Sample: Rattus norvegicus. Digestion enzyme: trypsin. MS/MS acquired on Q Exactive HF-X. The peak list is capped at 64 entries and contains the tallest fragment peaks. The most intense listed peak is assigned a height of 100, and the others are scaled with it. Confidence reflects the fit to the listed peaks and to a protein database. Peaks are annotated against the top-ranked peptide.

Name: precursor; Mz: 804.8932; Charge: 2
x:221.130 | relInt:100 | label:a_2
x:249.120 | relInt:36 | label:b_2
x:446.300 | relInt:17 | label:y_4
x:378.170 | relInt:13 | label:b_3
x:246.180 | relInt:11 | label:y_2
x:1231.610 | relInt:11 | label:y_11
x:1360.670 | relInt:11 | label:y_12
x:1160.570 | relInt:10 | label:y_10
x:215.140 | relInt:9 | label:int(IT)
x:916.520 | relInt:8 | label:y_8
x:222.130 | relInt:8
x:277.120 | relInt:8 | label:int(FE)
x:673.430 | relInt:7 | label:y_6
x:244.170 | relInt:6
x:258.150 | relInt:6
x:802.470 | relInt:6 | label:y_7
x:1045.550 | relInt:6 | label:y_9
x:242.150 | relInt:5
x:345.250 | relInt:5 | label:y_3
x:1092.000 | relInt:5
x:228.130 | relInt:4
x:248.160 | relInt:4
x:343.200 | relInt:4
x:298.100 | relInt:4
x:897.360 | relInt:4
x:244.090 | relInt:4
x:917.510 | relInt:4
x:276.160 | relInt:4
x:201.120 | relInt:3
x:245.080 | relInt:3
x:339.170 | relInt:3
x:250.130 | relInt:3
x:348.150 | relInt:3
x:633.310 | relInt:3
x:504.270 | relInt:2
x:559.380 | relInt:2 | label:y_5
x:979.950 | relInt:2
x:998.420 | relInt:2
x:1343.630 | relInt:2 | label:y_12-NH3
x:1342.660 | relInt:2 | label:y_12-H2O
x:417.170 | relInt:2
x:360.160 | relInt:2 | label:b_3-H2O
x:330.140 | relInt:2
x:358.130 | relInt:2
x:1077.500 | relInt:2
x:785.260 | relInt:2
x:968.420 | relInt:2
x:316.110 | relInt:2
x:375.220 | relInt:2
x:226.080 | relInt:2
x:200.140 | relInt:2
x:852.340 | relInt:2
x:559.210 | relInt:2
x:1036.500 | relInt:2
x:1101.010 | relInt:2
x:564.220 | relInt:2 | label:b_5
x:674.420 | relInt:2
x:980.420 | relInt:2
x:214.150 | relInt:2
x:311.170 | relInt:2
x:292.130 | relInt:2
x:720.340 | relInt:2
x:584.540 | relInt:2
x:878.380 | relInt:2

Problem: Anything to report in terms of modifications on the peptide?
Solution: No modification to report.

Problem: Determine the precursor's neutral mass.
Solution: 1607.772 Da [(m/z − 1.00728) × 2].

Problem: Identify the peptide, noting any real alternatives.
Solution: TFEADENENITVVK (almost certain, 99%)

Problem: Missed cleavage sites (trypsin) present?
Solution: There are none.